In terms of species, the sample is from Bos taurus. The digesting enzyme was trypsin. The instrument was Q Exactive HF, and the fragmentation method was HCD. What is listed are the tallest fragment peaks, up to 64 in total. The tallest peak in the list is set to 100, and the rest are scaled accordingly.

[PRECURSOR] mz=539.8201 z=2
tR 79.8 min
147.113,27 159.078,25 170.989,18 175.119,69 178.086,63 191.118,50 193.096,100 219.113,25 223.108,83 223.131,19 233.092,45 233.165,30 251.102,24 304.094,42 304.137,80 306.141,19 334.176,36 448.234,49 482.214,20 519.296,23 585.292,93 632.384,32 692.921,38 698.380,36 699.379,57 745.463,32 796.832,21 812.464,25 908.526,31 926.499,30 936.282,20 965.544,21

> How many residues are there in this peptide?
Its length is 9 residues.

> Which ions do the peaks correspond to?
  334.176 b3
  632.384 y5
  745.463 y6
  908.526 y7
  147.113 y1
  519.296 y4
  965.544 y8

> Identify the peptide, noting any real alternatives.
LGYLIQMLK, probability 0.99

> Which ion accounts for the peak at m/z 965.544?
The annotation at m/z 965.544 is y8, which stands for the last 8 residues (GYLIQMLK), charge 1+.

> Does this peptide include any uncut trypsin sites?
Count: 0.